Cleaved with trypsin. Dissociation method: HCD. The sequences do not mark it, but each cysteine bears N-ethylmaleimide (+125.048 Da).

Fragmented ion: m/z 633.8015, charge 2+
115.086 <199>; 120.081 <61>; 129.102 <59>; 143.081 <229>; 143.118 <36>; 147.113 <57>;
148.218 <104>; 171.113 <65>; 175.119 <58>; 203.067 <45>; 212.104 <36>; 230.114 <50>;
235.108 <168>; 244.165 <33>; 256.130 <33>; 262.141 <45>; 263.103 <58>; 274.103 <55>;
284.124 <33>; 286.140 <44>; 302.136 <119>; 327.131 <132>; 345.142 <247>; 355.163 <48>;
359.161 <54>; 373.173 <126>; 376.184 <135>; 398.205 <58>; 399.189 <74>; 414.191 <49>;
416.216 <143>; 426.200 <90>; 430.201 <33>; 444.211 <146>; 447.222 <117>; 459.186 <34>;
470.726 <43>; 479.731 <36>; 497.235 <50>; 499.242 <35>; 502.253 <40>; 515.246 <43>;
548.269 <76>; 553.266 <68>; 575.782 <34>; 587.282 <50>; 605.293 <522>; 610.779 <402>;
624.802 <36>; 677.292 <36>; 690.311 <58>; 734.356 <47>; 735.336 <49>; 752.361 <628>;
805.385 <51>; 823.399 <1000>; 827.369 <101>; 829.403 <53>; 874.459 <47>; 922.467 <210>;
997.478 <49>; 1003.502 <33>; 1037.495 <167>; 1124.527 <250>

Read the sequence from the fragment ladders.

Given a precursor m/z of 633.8015 and a charge of 2+, the neutral mass equals 1265.588 Da.

In the y series, reading runs from the C-terminus and begins at water plus a proton (19.018):
y1 147.113: +128.095 = K
y2 262.141: +115.028 = D
y3 376.184: +114.043 = N
y4 447.222: +71.038 = A
y5 548.269: +101.047 = T
y6 605.293: +57.024 = G
y7 752.361: +147.068 = F
y8 823.399: +71.038 = A
y9 922.467: +99.068 = V
y10 1037.495: +115.028 = D
y11 1124.527: +87.032 = S
Remainder from the last y ion to MH+: 142.07 = perhaps A + A

In the b series, reading runs from the N-terminus and begins at a proton (1.007):
b2 143.081: +142.074 = perhaps A + A
b3 230.114: +87.033 = S
b4 345.142: +115.028 = D
b5 444.211: +99.069 = V
b6 515.246: +71.035 = A

These steps get as far as [142.074 Da]SDVAFGTANDK, leaving the gaps open.

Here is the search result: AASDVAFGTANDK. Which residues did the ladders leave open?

142.074 Da is AA, whose residues add up to 142.074.
Whole peptide: calculated 1265.589 Da, measured 1265.588.

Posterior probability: 99%
Interpreted peaks:
115.086	a2
120.081	F immonium
129.102	y1-H2O
143.081	b2
143.118	internal VA-CO
147.113	y1
171.113	internal VA
203.067	internal SD
212.104	b3-H2O
230.114	b3
262.141	y2
274.103	internal ASD
284.124	internal SDV-H2O
286.140	internal DVA
302.136	internal SDV
327.131	b4-H2O
345.142	b4
359.161	y3-NH3
373.173	internal ASDV
376.184	y3
416.216	a5
426.200	b5-H2O
444.211	b5
447.222	y4
497.235	b6-H2O
515.246	b6
548.269	y5
587.282	y6-H2O
605.293	y6
624.802	prec-H2O^2+
734.356	y7-H2O
735.336	y7-NH3
752.361	y7
805.385	y8-H2O
823.399	y8
922.467	y9
1037.495	y10
1124.527	y11